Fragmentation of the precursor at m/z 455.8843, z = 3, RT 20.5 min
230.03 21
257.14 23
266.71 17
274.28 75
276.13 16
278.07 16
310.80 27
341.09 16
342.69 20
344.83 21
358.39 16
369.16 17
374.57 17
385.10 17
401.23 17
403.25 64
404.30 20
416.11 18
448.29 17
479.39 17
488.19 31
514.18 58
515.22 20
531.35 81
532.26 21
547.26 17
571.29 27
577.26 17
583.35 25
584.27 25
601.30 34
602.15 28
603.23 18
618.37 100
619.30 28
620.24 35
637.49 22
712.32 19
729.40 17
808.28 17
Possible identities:
#1 FKDNDQSQEVR (0.99)
Modifications: none
Molecular formula: C56H88N18O22
Calculated mass: 1364.6321 Da
Mass error: -0.7 ppm
Explained intensity: 46%
Bonds covered: 7 of 10
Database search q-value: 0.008
Stretches of unproven order: F1-K2, N4-D5, V10-R11
Fragment ions: 274.28 (y2), 276.13 (b2), 310.80 (b5 2+), 403.25 (y3), 404.30 (y3 13C), 488.19 (y8 2+), 531.35 (y4), 532.26 (y4 13C), 618.37 (y5), 619.30 (y5 13C), 620.24 (b5), 729.40 (y6-NH3)

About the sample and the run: Sample from Arabidopsis thaliana. The sample: genotype: DCS6 overexpression (YFP tag); treatment: immunoprecipitation bait DCS6 (YFP tag). The protease used was trypsin. Instrument: Orbitrap Fusion; fragmentation: HCD. The fragment scans are low resolution (about ±0.5 m/z).